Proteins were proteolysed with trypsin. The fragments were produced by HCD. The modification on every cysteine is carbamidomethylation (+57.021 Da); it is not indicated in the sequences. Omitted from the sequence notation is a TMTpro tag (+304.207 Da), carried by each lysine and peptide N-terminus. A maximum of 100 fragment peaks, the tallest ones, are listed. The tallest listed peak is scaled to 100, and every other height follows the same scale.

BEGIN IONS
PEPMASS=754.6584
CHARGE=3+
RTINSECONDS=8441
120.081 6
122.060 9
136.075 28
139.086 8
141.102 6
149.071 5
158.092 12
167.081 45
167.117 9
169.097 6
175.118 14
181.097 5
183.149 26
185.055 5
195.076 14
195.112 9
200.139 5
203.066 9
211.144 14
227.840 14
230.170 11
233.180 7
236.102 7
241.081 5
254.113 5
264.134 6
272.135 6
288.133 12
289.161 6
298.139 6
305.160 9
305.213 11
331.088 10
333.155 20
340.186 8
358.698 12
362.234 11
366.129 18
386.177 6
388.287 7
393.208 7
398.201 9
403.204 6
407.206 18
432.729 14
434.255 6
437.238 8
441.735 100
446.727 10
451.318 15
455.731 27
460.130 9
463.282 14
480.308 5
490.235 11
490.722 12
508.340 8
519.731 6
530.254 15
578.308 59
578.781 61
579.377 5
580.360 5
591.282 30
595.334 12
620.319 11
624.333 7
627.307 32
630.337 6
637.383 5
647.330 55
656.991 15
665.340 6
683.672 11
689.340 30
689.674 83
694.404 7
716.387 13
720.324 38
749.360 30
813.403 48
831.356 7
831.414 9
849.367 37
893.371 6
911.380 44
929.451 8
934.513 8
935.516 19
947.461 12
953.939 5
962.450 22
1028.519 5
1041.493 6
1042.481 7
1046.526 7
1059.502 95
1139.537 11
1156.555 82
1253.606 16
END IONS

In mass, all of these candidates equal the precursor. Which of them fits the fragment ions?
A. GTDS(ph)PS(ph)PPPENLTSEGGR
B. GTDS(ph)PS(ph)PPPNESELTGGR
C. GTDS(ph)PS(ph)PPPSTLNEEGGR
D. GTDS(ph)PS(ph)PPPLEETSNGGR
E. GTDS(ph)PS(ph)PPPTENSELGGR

D

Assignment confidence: firm
Peak identities:
* 175.118 = y1
* 289.161 = y3
* 403.204 = y4
* 490.235 = y5
* 591.282 = y6
* 720.324 = y7
* 849.367 = y8
* 962.450 = y9
* 1059.502 = y10
* 530.254 = y10^2+
* 1156.555 = y11
* 578.781 = y11^2+
* 1253.606 = y12
* 627.307 = y12^2+
* 362.234 = b1
* 463.282 = b2
* 578.308 = b3
* 158.092 = y1-NH3
* 272.135 = y3-NH3
* 386.177 = y4-NH3
* 831.356 = y8-H2O
* 1041.493 = y10-H2O
* 1042.481 = y10-NH3
* 1139.537 = y11-NH3
* 647.330 = b4-H3PO4
* 911.380 = b6-H3PO4
* 167.117 = internal PP-CO
* 183.149 = internal PL-CO
* 195.112 = internal PP
* 211.144 = internal PL
* 340.186 = internal PLE
* 437.238 = internal PPLE
* 305.213 = cleaved tag